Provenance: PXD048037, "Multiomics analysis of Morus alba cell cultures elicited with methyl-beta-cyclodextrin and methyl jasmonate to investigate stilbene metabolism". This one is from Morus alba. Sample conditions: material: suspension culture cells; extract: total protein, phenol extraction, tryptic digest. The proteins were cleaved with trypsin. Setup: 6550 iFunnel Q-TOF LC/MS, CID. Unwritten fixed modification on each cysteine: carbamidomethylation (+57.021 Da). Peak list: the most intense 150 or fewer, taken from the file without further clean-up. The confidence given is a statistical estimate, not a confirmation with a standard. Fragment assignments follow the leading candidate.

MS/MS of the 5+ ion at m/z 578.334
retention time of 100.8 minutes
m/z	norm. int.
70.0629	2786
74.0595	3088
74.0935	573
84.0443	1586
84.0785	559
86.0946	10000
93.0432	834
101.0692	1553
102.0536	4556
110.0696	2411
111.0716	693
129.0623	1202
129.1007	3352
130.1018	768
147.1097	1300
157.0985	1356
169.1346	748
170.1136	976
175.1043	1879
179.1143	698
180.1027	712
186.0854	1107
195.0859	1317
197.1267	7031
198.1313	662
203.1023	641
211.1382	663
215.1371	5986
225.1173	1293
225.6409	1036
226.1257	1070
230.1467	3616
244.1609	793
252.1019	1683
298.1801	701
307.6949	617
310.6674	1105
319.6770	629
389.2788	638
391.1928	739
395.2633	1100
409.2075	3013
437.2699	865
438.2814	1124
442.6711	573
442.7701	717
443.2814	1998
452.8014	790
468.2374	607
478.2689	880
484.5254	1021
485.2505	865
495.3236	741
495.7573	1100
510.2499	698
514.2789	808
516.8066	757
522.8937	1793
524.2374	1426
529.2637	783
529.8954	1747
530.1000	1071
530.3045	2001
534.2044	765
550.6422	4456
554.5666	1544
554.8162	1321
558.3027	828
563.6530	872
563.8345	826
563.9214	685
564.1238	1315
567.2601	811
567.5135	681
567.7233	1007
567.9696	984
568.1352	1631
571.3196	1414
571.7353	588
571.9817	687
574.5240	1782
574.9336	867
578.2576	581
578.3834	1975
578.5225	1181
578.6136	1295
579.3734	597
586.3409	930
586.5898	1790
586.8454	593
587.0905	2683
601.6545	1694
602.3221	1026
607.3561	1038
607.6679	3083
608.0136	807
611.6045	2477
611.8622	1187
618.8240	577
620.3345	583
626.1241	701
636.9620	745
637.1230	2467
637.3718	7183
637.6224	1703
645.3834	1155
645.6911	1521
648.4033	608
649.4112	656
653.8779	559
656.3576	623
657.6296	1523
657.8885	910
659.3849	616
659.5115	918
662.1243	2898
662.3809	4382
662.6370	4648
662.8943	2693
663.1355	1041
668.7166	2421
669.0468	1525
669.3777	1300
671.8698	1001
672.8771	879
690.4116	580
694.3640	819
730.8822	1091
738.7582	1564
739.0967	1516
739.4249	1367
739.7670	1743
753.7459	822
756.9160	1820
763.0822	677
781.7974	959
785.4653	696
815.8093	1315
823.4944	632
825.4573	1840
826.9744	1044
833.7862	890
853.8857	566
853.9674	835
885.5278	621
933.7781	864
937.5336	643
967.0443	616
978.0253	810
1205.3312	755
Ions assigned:
147.1097	y1 +K
74.0595	y1++
648.4033	y5
785.4653	y6 +H
442.7701	y7++ +V
563.8345	y9++ +IE
671.8698	y11++ +TD
756.9160	y13++ +GI
825.4573	y14++ +H
550.6422	y14+++
853.9674	y15++ +G
967.0443	y17++ +LL
738.7582	y20+++ +PLA
478.2689	b9++
668.7166	b19+++
129.1007	y1-H2O
656.3576	b6-H2O
937.5336	b9-H2O
102.0536	a1
215.1371	a2
574.9336	p-NH3^5
395.2633	internal PLAL
70.0629	P immonium
84.0443	E-H2O immonium
86.0946	L/I immonium
101.0692	Q immonium
110.0696	H immonium
669.0468	b19+++ M+1
669.3777	b19+++ M+2
739.0967	y20+++ M+1
739.4249	y20+++ M+2
Potential peptides:
#1 EITTTKPLALLGHGITDIEVHFLQIK | high, 90%
PTMs: none
Molecular formula: C133H219N33O38
From protein: Chalcone-flavonone isomerase family protein (CHI3, A0A0M4KLL4)
Position in protein: 16-41
Observed mass: 2886.634 Da